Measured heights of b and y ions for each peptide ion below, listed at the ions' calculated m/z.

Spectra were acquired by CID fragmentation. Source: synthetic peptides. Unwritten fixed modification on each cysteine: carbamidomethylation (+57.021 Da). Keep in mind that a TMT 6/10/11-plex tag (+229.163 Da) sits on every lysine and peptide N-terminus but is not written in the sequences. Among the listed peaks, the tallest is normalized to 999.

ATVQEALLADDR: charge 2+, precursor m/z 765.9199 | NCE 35
290.146 539 y2
301.207 150 b1
402.255 160 b2
405.173 20 y3
476.210 150 y4
501.323 160 b3
589.294 110 y5
615.820 40 y11^2
629.382 200 b4
702.378 220 y6
758.425 170 b5
773.415 140 y7
829.462 380 b6
902.458 110 y8
942.546 559 b7
1030.516 180 y9
1055.630 350 b8
1126.667 180 b9
1129.585 120 y10
1230.632 270 y11
1241.694 999 b10
1356.721 360 b11

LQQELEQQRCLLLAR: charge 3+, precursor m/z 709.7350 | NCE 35
246.156 30 y2
343.254 90 b1
359.240 70 y3
451.274 30 y7^2
471.313 120 b2
472.324 150 y4
515.303 30 y8^2
579.332 579 y9^2
585.408 80 y5
599.371 130 b3
643.854 40 y10^2
691.883 90 b9^2
700.396 400 y11^2
728.414 390 b4
745.439 140 y6
764.917 30 y12^2
771.898 240 b10^2
828.440 999 b11^2
841.498 150 b5
884.982 330 b12^2
892.975 30 y14^2
941.525 440 b13^2
970.541 280 b6
977.043 60 b14^2
1098.599 50 b7
1226.658 20 b8

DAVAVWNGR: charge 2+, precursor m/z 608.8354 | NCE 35
175.119 20 y1
232.140 30 y2
345.197 500 b1
346.183 90 y3
416.234 400 b2
436.741 10 y8^2
515.303 539 b3
532.263 210 y4
586.340 739 b4
631.331 150 y5
685.408 999 b5
702.368 500 y6
801.437 310 y7
871.488 180 b6
872.474 689 y8
985.530 140 b7
1042.552 140 b8